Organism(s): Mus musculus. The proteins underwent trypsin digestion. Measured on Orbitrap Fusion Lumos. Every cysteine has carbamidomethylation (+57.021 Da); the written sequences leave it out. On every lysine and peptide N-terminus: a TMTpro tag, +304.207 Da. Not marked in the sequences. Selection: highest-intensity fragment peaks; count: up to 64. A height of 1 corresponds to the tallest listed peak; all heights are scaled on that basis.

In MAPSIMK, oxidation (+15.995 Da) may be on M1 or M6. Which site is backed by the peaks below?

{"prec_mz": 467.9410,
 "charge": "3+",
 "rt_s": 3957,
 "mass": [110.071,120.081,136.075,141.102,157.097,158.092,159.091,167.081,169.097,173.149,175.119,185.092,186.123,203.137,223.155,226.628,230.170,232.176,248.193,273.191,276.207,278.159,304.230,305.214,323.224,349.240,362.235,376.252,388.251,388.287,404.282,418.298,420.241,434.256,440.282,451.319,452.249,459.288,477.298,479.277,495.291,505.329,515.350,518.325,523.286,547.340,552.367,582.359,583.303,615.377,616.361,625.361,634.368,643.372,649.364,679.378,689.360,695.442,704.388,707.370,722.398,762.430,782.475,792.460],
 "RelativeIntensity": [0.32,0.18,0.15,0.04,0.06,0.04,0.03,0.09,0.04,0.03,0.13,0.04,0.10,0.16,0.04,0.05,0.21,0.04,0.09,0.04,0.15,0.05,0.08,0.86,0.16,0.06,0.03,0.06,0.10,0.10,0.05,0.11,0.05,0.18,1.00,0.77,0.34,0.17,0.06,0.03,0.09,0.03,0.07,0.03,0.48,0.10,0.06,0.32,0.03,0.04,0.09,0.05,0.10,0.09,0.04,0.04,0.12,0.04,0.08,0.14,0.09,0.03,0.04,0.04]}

The modification resides on M1; written in full, M[Oxidation]APSIMK. The signal assigned to b1 at 452.249, b2 at 523.286 and y2 at 582.359 is compatible with M1 and not with M6.

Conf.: 0.99
What each peak is:
whole tag 305.214
y1 451.319
b1 452.249
b2-CH4SO 459.288
a2 495.291
b2 523.286
y2 582.359
b4-CH4SO 643.372
a4 679.378
b4-H2O 689.360
y3 695.442
b4 707.370
y4 782.475